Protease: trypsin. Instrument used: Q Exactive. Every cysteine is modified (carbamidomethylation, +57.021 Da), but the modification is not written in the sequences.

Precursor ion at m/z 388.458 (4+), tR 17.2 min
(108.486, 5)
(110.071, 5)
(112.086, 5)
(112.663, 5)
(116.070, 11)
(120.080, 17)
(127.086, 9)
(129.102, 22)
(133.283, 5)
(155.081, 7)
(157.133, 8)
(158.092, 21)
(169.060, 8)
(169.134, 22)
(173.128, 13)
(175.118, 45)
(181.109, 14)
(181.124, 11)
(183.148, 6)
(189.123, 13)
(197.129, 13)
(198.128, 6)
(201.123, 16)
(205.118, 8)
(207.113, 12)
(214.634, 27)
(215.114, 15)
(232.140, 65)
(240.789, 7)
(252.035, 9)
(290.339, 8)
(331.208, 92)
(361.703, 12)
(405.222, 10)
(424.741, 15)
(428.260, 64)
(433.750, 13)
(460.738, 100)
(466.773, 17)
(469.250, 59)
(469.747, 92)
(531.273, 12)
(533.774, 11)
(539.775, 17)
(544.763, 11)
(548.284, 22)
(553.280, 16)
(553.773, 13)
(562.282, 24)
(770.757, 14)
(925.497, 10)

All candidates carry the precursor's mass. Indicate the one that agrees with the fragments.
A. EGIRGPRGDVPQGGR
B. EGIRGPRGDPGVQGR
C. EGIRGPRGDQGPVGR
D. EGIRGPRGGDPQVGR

Option: C; peptide: EGIRGPRGDQGPVGR. Per candidate, the matched b and y ions number 4 for A, 4 for B, 9 for C and 4 for D.

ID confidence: 99%
Ions assigned: Imm-R-NH3 at 112.09 | internal-GP-CO at 127.09 | internal-GP at 155.08 | y1-NH3+ at 158.09 | b2-H2O+ at 169.06 | internal-PV-CO at 169.13 | y1+ at 175.12 | internal-PV at 197.13 | y4++ at 214.63 | y2-NH3+ at 215.11 | y2+ at 232.14 | y3+ at 331.21 | y4+ at 428.26 | b9-H2O++ at 460.74 | b9++ at 469.75 | b10++ at 533.77 | y11-NH3++ at 539.78 | y11++ at 548.28 | b11-H2O++ at 553.28 | b11-NH3++ at 553.77 | b11++ at 562.28